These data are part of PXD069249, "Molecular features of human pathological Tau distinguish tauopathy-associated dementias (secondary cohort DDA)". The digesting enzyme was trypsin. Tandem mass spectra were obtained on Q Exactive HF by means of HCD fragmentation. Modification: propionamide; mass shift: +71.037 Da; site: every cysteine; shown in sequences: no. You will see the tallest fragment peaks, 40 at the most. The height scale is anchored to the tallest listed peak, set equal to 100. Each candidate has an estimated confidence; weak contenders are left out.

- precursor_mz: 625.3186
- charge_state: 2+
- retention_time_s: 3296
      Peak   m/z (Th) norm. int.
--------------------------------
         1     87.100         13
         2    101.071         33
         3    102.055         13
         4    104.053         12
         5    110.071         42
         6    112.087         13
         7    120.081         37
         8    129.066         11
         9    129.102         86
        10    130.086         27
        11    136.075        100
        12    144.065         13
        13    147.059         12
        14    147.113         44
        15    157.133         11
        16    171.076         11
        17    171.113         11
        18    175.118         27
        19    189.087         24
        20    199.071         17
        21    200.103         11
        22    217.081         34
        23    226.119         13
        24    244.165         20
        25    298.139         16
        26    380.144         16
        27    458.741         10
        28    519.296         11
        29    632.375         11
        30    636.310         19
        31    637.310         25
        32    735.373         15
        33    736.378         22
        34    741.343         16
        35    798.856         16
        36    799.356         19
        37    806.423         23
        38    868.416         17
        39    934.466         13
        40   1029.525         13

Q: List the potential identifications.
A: DTVQCLCVVK - near certain, 99%

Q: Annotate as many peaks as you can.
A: y1-18 = 129.102; y1 = 147.113; b2 = 217.081; immonium Q = 101.071; y1-17 = 130.086; a2 = 189.087; y6 = 806.423; b2-18 = 199.071; b3-18 = 298.139; y5 = 632.375; y4 = 519.296

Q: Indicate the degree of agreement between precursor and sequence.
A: The m/z should be 625.3176 in theory, so the error is +1.6 ppm.

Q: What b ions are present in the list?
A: b2.